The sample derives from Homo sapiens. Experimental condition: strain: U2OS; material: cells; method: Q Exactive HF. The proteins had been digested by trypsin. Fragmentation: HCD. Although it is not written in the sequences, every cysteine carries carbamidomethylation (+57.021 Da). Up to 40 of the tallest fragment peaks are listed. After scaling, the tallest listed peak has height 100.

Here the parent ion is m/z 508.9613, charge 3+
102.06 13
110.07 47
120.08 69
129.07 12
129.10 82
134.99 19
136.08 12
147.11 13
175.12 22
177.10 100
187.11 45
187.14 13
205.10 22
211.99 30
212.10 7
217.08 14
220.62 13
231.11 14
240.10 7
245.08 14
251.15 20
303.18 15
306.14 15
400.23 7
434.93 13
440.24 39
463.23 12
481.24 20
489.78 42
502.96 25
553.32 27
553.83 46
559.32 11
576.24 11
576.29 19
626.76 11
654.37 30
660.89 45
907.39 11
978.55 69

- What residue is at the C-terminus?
  The residue is arginine (R).

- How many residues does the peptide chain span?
  Length: 13 residues.

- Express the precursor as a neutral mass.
  1523.862 Da [(m/z − 1.00728) × 3].

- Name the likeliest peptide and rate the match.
  GFTLKPNLTIHQR - 99%

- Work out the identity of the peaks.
  - imm. H, 110.07
- imm. F, 120.08
- y1, 175.12
- a2, 177.10
- b2, 205.10
- internal PN, 212.10
- y3^2, 220.62
- internal IH, 251.15
- y2, 303.18
- b3, 306.14
- y3, 440.24
- y8^2, 489.78
- p-H2O^3, 502.96
- y4, 553.32
- y9^2, 553.83
- y5, 654.37
- y11^2, 660.89
- y8, 978.55